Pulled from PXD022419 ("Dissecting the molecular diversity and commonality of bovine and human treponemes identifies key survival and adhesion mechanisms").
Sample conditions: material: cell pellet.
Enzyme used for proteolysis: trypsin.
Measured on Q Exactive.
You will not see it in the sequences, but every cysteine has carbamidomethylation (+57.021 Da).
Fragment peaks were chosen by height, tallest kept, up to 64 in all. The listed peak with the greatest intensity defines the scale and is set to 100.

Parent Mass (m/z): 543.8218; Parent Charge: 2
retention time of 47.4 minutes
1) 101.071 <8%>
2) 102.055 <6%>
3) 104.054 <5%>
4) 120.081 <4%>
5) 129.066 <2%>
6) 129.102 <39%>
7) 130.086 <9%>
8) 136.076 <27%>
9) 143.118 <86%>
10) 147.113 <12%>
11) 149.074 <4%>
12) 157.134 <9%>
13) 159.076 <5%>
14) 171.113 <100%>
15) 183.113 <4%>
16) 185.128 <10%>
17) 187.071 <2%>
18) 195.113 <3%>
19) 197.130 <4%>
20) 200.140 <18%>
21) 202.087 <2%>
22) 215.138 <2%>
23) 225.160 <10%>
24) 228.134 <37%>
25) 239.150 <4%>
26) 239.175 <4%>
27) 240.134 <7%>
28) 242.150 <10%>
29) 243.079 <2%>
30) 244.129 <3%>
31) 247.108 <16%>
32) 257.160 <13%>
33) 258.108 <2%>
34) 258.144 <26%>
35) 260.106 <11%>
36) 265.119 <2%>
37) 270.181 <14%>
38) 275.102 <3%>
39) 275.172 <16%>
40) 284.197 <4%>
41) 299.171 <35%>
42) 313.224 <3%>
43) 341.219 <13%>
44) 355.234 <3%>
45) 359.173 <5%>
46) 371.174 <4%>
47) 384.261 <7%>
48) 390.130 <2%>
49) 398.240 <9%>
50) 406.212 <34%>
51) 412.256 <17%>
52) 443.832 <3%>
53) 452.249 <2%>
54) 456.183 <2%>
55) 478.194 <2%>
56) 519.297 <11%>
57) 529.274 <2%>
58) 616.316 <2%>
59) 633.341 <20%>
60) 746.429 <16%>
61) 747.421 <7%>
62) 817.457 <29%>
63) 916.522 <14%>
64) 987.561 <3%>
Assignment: VAVAINIMQK [0.99]
Molecular formula: C48H87N13O13S
Precursor error: +2.2 ppm
Intensity explained: 81%
Backbone bonds with an ion: 9 of 9
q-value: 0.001
Specificity: one end was not made by the enzyme
Stretches of unproven order: none
Interpreted peaks: immonium Q at 101.071; immonium M at 104.054; y1-18 at 129.102; y1-17 at 130.086; a2 at 143.118; y1 at 147.113; int(AI-28) at 157.134; b2 at 171.113; int(AI) at 185.128; int(IN-28) at 200.140; int(IN) at 228.134; int(AVA) at 242.150; y2-18 at 257.160; y2-17 at 258.144; int(MQ) at 260.106; b3 at 270.181; y2 at 275.172; int(VAI) at 284.197; int(AIN) at 299.171; a4 at 313.224; b4 at 341.219; int(AVAI) at 355.234; int(NIM) at 359.173; int(VAIN) at 398.240; y3 at 406.212; int(AINI) at 412.256; y4 at 519.297; y5-17 at 616.316; y5 at 633.341; y6 at 746.429; y7 at 817.457; y8 at 916.522; y9 at 987.561